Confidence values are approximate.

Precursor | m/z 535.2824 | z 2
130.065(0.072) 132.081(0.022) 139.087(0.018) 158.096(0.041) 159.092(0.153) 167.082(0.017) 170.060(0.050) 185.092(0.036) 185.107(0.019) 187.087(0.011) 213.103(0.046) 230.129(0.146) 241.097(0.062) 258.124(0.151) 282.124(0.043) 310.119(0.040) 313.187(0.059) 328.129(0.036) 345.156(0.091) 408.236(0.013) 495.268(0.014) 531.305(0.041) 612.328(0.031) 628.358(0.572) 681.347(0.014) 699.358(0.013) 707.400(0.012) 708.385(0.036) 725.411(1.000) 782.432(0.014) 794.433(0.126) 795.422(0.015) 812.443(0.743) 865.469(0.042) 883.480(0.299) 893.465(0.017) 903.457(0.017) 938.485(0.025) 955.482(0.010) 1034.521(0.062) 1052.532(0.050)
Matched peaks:
159.092  imm W
167.082  internal SP-H2O
185.092  internal SP
230.129  a2
258.124  b2
345.156  b3
408.236  internal PPGR
531.305  y4
628.358  y5
708.385  y6-NH3
725.411  y6
794.433  y7-H2O
795.422  y7-NH3
812.443  y7
865.469  y8-H2O
883.480  y8
Sequence: WASPPGRWL
Posterior probability: 99%
Elemental formula: C52H72N14O11
Precursor mass error: -0.2 ppm
Explained intensity: 81%
Bond coverage: 5 of 8
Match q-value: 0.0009
Organism: Homo sapiens
Observed mass: 1068.550 Da

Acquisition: Sampled organism(s): Homo sapiens. Sample details: strain: CD4.221 HLA-C*03:03 transfectant; material: B cell line cells; treatment: HIV-1 NL4-3 infection; extract: HLA class I-bound peptides (W6/32 immunoprecipitation). Sample preparation did not include digestion with a protease. The experiment used Orbitrap Fusion Lumos as its mass spectrometer.